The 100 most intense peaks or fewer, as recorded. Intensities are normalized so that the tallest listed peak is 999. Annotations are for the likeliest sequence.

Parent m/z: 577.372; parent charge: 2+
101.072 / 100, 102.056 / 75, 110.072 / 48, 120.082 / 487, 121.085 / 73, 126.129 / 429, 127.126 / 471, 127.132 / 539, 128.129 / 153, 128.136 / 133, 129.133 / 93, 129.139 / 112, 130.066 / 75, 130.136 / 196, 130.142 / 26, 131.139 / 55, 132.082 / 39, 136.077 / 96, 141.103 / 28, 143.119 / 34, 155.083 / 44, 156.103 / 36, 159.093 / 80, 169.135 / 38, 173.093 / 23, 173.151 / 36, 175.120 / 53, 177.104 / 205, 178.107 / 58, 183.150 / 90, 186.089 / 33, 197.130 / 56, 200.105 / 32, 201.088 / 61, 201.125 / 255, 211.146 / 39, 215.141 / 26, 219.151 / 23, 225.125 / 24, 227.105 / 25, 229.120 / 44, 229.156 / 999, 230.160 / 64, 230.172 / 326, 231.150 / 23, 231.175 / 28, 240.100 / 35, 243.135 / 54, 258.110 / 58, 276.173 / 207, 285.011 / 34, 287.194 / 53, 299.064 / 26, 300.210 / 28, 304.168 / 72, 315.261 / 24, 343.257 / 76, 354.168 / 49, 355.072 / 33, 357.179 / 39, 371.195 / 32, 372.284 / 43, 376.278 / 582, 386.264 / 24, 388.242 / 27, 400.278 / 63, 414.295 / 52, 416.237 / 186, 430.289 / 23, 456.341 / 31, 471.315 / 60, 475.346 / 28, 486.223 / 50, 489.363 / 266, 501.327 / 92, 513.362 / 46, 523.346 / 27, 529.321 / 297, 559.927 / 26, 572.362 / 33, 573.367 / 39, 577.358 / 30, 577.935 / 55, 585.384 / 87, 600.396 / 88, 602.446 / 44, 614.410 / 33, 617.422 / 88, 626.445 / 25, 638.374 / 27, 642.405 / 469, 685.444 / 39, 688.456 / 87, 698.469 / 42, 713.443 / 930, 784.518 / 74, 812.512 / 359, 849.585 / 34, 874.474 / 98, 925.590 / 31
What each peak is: 229.156 y2 +PI, 287.194 b1 +[TMT6plex]-G, 416.237 b2 +E, 529.321 b3 +I, 642.405 b4 +I, 713.443 b5 +A, 812.512 b6 +V, 925.590 b7 +L, 211.146 y2-18, 388.242 a2, 501.327 a3, 614.410 a4, 685.444 a5, 784.518 a6, 102.056 immonium E, 230.172 tag ion, 126.129 reporter ion, 127.126 reporter ion, 127.132 reporter ion, 128.129 reporter ion, 128.136 reporter ion, 129.133 reporter ion, 129.139 reporter ion, 130.136 reporter ion, 130.142 reporter ion, 131.139 reporter ion, 230.160 y2 isotope, 231.175 tag ion isotope
Proposed peptide: [TMT6plex]-GEIIAVLPI, almost certain, 99%
Theoretical neutral mass: 1152.7321 Da; Share of listed intensity explained: 55%; Bonds covered: 7 of 8; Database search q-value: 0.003

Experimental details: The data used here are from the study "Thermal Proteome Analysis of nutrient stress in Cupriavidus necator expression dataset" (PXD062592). Biological source: Cupriavidus necator H16. Digestion of the proteins employed trypsin. Run on Q Exactive. Charge deconvolution was applied to those fragments whose charge was readable.